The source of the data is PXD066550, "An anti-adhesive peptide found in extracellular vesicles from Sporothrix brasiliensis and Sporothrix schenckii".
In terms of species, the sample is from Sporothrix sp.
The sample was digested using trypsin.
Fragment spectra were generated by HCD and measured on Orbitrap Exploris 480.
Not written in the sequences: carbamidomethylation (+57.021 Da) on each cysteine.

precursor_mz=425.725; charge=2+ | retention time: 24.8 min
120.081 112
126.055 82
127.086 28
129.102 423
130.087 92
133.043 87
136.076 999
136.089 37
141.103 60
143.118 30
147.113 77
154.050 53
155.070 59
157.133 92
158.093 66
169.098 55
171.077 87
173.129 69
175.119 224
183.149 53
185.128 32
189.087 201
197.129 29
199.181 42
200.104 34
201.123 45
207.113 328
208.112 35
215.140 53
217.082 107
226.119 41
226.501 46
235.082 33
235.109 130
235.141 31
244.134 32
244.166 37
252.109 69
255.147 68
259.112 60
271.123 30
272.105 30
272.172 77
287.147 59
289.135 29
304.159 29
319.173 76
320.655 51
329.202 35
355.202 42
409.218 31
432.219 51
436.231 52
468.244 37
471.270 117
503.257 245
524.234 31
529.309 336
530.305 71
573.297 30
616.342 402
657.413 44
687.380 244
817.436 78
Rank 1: YALAQER
P(correct): 99%
Other possibilities: n/a
Formula: C37H59N11O12
Calculated mass: 849.4345 Da
Bond coverage: 6 of 6
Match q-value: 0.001
Neutral mass: 849.435 Da
Annotated peaks:
  136.076 immonium Y
  157.133 AL-CO internal
  158.093 y1-NH3
  175.119 y1
  185.128 AL internal
  200.104 AQ internal
  207.113 a2
  235.109 b2
  304.159 y2
  432.219 y3
  503.257 y4
  616.342 y5
  687.380 y6